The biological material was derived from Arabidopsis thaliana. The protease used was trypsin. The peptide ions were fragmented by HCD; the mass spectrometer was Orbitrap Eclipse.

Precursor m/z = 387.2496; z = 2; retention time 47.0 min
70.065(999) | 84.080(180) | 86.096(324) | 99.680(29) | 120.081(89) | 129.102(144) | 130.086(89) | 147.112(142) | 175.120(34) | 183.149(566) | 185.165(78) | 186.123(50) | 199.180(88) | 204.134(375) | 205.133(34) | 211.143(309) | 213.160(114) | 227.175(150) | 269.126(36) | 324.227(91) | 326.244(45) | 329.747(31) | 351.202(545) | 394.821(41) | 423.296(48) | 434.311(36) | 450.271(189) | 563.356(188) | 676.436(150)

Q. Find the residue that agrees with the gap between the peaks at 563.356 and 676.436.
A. Measured gap 113.080 versus residue mass 113.084: a match to leucine or isoleucine (L/I).

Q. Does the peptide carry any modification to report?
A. Modifications to report: none.

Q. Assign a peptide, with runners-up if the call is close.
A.
#1 PLIVFGK, 99%

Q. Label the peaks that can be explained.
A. 70.07 [imm P]; 84.08 [imm K-NH3]; 86.10 [imm L/I]; 120.08 [imm F]; 129.10 [y1-H2O]; 130.09 [y1-NH3]; 147.11 [y1]; 183.15 [a2]; 185.17 [IV-CO internal]; 186.12 [y2-H2O]; 199.18 [LI-CO internal]; 204.13 [y2]; 211.14 [b2]; 213.16 [IV internal]; 227.18 [LI internal]; 324.23 [b3]; 326.24 [LIV internal]; 351.20 [y3]; 423.30 [b4]; 450.27 [y4]; 563.36 [y5]; 676.44 [y6]